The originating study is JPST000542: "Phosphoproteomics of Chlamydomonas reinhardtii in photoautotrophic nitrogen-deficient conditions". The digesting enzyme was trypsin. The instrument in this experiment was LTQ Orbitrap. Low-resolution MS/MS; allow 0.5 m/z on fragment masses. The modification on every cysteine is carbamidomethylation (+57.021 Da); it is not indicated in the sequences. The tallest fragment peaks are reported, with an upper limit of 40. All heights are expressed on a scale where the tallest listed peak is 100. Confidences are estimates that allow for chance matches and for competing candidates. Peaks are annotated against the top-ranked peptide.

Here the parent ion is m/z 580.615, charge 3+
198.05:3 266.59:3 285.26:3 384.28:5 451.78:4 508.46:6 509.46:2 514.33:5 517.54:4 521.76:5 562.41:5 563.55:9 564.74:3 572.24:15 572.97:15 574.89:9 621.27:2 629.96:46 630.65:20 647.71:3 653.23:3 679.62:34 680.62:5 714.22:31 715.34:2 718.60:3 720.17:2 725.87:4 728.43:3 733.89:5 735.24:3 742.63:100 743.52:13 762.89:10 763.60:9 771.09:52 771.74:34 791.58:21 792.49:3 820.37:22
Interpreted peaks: 451.78 is y7²⁺, 508.46 is y8²⁺ +L, 572.24 is y9²⁺ +Q, 629.96 is y10²⁺ +D, 679.62 is y11²⁺ +V, 762.89 is y12²⁺ +S[+79.9663], 791.58 is y13²⁺ +G, 563.55 is y9-H2O²⁺, 714.22 is y12-H3PO4²⁺, 742.63 is y13-H3PO4²⁺, 771.09 is y14-H3PO4²⁺, 198.05 is b3-H2O, 285.26 is b4-H3PO4, 384.28 is b5-H3PO4, 820.37 is y14²⁺ or b8-H2O, 574.89 is parent-H2O³⁺
Proposed peptide: TGGS[+79.9663]VDQLLEEVTRR 99%
Formula: C68H119N22O29P
Matched intensity: 70%
Cleavages seen: 7 of 14
Observed mass: 1738.823 Da
Order not shown by the fragments: T1-G2, L9-R15